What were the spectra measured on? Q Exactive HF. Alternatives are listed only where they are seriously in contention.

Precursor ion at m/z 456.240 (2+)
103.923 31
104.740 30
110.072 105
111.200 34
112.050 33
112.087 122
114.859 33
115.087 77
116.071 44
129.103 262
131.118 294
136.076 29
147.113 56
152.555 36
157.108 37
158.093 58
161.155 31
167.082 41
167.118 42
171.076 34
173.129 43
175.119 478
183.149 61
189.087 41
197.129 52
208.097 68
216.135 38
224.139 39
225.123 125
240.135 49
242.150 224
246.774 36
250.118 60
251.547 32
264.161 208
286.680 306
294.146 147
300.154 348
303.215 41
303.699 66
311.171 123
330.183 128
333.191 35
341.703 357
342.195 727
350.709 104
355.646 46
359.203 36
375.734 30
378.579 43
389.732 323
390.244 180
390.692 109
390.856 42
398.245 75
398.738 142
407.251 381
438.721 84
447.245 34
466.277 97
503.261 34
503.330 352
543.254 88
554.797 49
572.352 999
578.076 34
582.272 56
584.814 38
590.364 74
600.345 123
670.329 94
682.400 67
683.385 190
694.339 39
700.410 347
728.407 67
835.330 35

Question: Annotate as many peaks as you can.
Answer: 175.119: y1 | 303.215: y2 | 390.244: y3 | 503.330: y4 | 670.329: y5 | 242.150: b2 | 157.108: y1-H2O | 158.093: y1-NH3 | 572.352: y5-H3PO4 | 286.680: y5-H3PO4++ | 700.410: y6-H3PO4 | 350.709: y6-H3PO4++ | 390.692: y6-H2O++ | 224.139: b2-H2O | 225.123: b2-NH3 | 311.171: b3-H3PO4 | 407.251: parent-H3PO4++ | 216.135: int(SK) | 112.087: Imm-R-NH3

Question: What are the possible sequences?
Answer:
1. LQS(ph)LSKR	0.90

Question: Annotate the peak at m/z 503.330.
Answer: At m/z 503.330: y4, corresponding to the last 4 residues (LSKR), charge 1+.

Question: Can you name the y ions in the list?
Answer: y1, y2, y3, y4 and y5.